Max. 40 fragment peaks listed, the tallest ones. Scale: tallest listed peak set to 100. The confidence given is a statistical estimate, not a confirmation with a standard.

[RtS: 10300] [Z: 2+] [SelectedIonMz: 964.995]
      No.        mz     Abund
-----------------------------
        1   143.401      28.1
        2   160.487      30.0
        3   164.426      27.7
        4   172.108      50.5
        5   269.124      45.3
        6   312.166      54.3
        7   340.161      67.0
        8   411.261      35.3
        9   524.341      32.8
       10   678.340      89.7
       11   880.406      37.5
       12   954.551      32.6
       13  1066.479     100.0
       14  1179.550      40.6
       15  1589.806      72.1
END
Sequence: GGPGAPSLLIWSDPEASFK (0.90)
Explained intensity: 77% | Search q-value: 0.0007 | From protein: Leucine-rich repeat-containing N-terminal plant-type domain-containing protein (LOC112273894, A0A7I4CB87) | Taxon: Physcomitrium patens
Matched peaks: 678.340 = y6 | 880.406 = y8 | 1066.479 = y9 | 1179.550 = y10 | 1589.806 = y14 | 269.124 = b4 | 340.161 = b5 | 312.166 = a5 | 411.261 = int. PSLL | 524.341 = int. PSLLI

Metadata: Source species: Physcomitrium patens. Sample details: material: protonema; treatment: high light; time: 1 h; mixed genotypes: wild type background (plastid roGFP2 sensor line) and gr1 knockout. Digestion: trypsin. Instrument: Q Exactive, HCD.